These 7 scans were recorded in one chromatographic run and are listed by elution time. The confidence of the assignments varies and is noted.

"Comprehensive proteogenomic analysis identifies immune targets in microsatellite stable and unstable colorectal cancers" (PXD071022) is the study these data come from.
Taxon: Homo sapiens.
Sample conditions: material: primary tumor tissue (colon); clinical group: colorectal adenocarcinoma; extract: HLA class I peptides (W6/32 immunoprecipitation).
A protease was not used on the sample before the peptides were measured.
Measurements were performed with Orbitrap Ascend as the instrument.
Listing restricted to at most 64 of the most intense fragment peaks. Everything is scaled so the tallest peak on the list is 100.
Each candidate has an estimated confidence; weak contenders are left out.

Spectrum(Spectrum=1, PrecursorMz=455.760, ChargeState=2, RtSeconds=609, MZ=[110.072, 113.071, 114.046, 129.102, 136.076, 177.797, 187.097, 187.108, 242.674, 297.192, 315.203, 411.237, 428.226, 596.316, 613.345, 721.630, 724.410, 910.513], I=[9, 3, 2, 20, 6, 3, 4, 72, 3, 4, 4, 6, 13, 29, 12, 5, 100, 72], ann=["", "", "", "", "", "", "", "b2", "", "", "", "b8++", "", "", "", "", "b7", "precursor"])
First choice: VSQPGVRPA
Chance of being right: 25%
Not ruled out: SVKHPTNK (prob. 10%); APEARAKPA (prob. 5%)
More than one peptide fits the precursor and some of the fragments.

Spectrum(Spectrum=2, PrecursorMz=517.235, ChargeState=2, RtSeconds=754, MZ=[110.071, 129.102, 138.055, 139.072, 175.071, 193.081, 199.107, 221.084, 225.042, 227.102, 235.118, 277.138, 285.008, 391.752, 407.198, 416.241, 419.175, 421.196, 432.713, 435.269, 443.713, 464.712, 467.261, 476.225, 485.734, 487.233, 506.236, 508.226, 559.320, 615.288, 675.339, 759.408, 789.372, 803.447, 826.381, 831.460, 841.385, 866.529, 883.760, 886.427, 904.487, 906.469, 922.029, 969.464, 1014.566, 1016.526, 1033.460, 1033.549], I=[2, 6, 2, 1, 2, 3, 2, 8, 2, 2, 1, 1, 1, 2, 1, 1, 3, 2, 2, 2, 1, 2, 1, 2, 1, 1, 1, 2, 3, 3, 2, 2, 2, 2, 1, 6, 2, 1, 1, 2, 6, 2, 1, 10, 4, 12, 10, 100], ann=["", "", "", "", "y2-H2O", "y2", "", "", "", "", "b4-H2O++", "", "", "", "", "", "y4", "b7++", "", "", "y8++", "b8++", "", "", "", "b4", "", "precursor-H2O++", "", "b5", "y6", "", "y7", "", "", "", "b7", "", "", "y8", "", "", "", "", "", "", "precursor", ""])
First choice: M[+15.9949]PNKQPESS
Chance of being right: 90%
Chemical formula: C41H68N12O17S

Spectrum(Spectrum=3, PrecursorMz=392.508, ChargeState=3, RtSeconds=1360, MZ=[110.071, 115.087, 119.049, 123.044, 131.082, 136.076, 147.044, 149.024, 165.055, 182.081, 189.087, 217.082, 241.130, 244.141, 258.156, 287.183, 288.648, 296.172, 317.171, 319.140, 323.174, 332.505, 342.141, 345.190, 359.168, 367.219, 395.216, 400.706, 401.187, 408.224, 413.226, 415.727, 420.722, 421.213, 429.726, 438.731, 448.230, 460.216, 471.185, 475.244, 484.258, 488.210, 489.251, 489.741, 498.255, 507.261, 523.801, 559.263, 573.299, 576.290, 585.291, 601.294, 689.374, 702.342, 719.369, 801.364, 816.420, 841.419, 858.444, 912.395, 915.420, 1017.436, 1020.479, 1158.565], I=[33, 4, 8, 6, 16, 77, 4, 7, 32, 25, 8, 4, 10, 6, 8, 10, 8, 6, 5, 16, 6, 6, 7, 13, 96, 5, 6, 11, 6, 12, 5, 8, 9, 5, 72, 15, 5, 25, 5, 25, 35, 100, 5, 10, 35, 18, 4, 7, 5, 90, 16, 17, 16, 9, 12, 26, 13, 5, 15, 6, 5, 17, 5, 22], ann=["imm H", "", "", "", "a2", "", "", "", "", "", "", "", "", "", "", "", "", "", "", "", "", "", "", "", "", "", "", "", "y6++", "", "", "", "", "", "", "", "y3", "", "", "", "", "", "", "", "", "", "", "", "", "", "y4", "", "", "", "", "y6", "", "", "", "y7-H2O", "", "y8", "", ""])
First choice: SASESEHRSW
Chance of being right: 90%
Chemical formula: C48H70N16O19
Looks chimeric with: RSDELTRHY [z=3] - y1 182.08, b2 244.14, y2 319.14, b3 359.17, y3 475.24, b4 488.21, y4 576.29, b5 601.29, y5 689.37, b6 702.34, b7 858.44, y8 1020.48

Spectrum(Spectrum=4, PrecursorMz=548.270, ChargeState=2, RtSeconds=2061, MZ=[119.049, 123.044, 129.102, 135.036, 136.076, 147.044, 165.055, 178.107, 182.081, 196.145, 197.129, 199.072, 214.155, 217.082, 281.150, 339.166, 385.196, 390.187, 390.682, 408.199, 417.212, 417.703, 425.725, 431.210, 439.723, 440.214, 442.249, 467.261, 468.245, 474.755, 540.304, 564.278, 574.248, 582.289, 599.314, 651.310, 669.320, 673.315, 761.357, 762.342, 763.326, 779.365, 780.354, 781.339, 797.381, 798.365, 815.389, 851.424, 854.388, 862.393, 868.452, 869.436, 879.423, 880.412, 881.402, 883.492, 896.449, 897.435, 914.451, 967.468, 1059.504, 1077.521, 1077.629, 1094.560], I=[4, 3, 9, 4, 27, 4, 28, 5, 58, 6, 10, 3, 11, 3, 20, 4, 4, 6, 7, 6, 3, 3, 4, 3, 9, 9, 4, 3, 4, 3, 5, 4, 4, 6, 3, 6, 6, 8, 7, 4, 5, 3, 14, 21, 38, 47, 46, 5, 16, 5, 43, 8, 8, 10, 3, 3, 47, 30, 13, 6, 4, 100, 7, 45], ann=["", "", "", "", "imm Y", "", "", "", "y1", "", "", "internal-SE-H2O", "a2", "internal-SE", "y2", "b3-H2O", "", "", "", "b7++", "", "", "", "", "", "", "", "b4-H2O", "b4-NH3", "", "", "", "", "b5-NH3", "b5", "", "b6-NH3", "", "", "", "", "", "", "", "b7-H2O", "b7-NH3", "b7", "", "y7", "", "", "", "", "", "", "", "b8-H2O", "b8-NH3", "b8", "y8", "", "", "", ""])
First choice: QLDKNSEVY
Chance of being right: 99%
Chemical formula: C47H74N12O18

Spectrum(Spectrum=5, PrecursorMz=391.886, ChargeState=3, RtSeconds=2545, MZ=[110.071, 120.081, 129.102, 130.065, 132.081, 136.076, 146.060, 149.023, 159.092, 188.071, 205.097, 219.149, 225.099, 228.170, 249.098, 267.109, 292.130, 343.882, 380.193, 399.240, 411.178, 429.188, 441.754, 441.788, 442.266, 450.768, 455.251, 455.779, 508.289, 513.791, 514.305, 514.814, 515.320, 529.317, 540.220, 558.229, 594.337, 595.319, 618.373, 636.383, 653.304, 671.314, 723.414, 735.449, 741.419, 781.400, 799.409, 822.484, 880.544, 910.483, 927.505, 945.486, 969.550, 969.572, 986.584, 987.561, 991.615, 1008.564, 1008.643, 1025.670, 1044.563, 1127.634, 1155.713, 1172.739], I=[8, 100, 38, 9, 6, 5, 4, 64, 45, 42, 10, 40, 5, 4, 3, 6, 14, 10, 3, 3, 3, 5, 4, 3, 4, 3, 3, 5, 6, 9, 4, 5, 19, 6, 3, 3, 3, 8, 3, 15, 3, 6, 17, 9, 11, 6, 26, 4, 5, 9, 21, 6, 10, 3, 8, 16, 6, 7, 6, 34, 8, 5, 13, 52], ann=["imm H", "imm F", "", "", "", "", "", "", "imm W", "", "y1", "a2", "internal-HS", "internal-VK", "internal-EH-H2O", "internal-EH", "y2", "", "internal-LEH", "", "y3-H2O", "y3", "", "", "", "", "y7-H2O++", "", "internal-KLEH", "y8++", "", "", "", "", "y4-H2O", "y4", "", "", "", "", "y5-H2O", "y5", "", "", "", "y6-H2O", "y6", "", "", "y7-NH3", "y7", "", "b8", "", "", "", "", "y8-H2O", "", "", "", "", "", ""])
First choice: FVKKLEHSW
Chance of being right: 99%
Chemical formula: C57H84N14O13

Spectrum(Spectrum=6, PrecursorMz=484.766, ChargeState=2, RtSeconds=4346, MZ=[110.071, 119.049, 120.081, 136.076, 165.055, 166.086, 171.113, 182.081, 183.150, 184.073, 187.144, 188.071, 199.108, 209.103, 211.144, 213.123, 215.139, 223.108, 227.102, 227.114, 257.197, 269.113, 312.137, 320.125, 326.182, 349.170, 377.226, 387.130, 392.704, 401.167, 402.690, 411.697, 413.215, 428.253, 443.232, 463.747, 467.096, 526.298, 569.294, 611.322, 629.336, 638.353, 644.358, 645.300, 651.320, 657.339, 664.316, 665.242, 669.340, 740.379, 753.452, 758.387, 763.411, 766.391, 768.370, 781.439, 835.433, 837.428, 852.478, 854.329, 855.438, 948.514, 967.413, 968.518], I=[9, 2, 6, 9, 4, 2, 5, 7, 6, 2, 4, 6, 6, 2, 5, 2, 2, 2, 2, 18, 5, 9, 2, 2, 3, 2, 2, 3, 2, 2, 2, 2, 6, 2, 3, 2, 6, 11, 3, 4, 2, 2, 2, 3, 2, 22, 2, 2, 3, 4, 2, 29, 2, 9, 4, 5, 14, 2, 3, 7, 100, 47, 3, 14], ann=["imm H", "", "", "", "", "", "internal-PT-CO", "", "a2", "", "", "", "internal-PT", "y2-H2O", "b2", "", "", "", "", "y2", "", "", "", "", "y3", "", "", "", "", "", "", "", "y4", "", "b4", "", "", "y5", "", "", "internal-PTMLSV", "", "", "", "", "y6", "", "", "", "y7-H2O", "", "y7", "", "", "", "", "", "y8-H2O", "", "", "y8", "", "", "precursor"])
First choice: IPTMLSVHA
Chance of being right: 99%
Chemical formula: C43H73N11O12S

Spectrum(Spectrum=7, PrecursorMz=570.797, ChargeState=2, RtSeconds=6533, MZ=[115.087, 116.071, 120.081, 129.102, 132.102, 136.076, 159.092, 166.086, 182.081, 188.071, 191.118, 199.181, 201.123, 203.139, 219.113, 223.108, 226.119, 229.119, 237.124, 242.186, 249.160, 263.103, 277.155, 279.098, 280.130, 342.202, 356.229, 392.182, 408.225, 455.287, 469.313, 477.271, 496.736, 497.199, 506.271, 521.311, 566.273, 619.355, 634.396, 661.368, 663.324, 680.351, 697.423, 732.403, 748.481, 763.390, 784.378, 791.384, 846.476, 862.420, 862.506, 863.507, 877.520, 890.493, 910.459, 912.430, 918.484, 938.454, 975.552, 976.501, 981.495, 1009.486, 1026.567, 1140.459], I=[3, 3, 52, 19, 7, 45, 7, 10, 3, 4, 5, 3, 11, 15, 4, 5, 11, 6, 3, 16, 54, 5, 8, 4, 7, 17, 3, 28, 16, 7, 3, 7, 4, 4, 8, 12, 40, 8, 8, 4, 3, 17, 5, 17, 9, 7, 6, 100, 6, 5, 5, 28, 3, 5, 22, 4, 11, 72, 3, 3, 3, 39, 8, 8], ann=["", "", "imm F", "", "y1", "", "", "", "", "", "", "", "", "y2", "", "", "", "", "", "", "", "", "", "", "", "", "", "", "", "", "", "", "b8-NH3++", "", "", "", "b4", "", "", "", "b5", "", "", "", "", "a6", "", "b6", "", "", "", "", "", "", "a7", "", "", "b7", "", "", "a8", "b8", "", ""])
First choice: FRFDPQFAL
Chance of being right: 99%
Chemical formula: C56H77N13O13
Looks chimeric with: LYDIILKNF [z=2] - y1 166.09, b2 277.16, y2 280.13, b3 392.18, y3 408.23, y4 521.31, y5 634.40, y7 862.51